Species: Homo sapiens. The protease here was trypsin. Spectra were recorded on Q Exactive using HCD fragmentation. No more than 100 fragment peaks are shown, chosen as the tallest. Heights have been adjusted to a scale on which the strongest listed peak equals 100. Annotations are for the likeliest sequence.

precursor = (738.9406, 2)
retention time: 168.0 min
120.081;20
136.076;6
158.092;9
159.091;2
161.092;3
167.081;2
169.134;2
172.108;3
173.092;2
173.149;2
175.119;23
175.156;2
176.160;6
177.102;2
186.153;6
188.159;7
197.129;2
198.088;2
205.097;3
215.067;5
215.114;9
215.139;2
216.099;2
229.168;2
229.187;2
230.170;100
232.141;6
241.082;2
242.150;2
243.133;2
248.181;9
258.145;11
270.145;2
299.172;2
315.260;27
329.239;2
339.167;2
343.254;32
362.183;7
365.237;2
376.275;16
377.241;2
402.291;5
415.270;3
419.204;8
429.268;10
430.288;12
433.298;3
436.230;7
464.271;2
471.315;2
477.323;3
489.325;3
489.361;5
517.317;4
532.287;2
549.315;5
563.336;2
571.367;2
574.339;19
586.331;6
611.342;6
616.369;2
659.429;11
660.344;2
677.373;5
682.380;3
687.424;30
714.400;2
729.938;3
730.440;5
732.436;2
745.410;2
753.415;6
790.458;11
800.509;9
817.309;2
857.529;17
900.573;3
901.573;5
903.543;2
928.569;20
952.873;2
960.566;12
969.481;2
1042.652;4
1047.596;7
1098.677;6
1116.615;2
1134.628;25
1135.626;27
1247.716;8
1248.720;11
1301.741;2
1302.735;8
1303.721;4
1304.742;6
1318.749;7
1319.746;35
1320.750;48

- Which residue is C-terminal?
  Arginine (R)

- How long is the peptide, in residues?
  Its length is 13 residues.

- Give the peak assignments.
  175.12 [y1+ +R], 232.14 [y2+ +G], 436.23 [y4+ +GF], 549.32 [y5+ +I], 677.37 [y7+ +GA], 790.46 [y8+ +L], 903.54 [y9+ +I], 960.57 [y10+ +G], 1047.60 [y11+ +S], 1134.63 [y12+ +S], 343.25 [b1+ +[TMT6plex]-L], 430.29 [b2+ +S], 517.32 [b3+ +S], 574.34 [b4+ +G], 687.42 [b5+ +I], 800.51 [b6+ +L], 857.53 [b7+ +G], 928.57 [b8+ +A], 1098.68 [b10+ +IG], 158.09 [y1-NH3+], 215.11 [y2-NH3+], 362.18 [y3-NH3+], 419.20 [y4-NH3+], 532.29 [y5-NH3+], 660.34 [y7-NH3+], 1116.62 [y12-H2O+], 315.26 [a1+], 402.29 [a2+], 489.33 [a3+], 659.43 [a5+], 900.57 [a8+], 729.94 [precursor-H2O++], 177.10 [internal-GF-CO], 205.10 [internal-GF], 242.15 [internal-LGA], 258.15 [internal-SGI], 299.17 [internal-GAIG], 120.08 [imm F], 230.17 [cleaved tag], 1135.63 [y12+ isotope]

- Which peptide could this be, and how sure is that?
  [TMT6plex]-LSSGILGAIGFGR (prob. 99%)

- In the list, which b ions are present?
  b1, b2, b3, b4, b5, b6, b7, b8 and b10.

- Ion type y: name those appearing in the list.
  y1, y2, y4, y5, y7, y8, y9, y10, y11 and y12.

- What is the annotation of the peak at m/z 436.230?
  m/z 436.230 represents y4+, namely the last 4 residues (GFGR), charge 1+.